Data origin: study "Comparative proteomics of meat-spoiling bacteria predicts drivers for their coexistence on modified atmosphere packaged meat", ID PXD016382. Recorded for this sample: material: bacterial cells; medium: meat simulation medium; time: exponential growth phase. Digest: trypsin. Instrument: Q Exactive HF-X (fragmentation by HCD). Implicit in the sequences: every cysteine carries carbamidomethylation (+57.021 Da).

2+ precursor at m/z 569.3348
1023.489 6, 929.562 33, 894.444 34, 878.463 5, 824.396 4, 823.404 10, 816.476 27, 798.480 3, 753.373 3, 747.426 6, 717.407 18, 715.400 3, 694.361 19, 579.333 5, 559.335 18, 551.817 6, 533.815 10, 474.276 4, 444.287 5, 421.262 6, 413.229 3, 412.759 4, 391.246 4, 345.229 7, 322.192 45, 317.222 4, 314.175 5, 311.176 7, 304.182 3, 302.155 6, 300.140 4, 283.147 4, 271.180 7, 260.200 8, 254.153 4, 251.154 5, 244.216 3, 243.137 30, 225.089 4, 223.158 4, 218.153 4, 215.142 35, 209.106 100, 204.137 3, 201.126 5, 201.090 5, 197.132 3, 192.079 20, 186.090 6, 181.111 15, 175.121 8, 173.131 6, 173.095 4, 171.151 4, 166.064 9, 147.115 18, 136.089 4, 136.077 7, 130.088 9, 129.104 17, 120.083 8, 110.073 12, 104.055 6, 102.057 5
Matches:
  AHLVGTPAMIK | very strong, 99%
Mods: none | Monoisotopic mass: 1136.6376 Da | Precursor error: +15.3 ppm | Bond coverage: 8 of 10 | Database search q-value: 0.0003 | Observed mass: 1136.655 Da
Peak labels: y1 = 147.115, y2 = 260.200, y3 = 391.246, y5 = 559.335, y7 = 717.407, y8 = 816.476, y9 = 929.562, y10++ = 533.815, b2 = 209.106, b3 = 322.192, b4 = 421.262, b6 = 579.333, b8 = 747.426, b9 = 878.463, y1-H2O = 129.104, y1-NH3 = 130.088, b3-H2O = 304.182, a2 = 181.111, HL-CO internal = 223.158, HL internal = 251.154, PAM internal = 300.140, PAMI internal = 413.229, imm(M) = 104.055, imm(H) = 110.073
Another precursor seems to contribute: LEAEGYEGIR (2+, m/z 568.79): y1 = 175.121, b2 = 243.137, b3 = 314.175, y3 = 345.229, y4 = 474.276, y6 = 694.361, y7 = 823.404, y8 = 894.444, y9 = 1023.489